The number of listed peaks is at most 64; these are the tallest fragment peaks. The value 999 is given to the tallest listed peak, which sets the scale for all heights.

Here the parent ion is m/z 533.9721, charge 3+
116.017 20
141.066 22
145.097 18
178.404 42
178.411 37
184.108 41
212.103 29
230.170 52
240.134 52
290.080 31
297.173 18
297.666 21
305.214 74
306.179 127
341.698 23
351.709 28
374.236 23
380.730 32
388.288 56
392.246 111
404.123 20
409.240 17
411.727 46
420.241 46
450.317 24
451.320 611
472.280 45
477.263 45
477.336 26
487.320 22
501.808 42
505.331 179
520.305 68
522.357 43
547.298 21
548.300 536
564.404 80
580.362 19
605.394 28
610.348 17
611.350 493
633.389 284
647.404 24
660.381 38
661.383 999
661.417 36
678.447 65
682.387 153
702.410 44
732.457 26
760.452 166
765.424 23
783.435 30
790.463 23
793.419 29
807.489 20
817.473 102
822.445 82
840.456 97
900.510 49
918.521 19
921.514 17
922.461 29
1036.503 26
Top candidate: [+304.2071]-DGALVGTAC[+57.0215]K[+304.2071]
Certainty: 0.99
Chemical formula: C56[13C]14H120N14[15N]4O21S
Error: -0.2 ppm
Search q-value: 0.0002
Taxon: Homo sapiens
Measured neutral mass: 1598.894 Da
Order not fixed by the main ion series: none
Assignments:
297.666  y2-17^2
305.214  intact tag
306.179  y2^2
341.698  y3^2
392.246  a1
411.727  y5-18^2
420.241  b1
451.320  y1
477.263  b2
520.305  a3
548.300  b3
611.350  y2
633.389  a4
661.383  b4
682.387  y3
732.457  a5
760.452  b5
765.424  y4-18
783.435  y4
817.473  b6
822.445  y5-18
840.456  y5
900.510  b7-18
918.521  b7
921.514  y6-18

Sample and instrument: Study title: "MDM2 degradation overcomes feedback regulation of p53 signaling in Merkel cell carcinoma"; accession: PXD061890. Taxonomy: Homo sapiens. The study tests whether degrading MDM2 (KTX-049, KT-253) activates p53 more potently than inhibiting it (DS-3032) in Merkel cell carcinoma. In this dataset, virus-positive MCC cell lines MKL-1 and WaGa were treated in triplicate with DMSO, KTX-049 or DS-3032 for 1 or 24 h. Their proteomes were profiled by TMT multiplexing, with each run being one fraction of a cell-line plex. The protein sample was treated with trypsin for digestion. Spectra were recorded on Orbitrap Fusion Lumos using HCD fragmentation.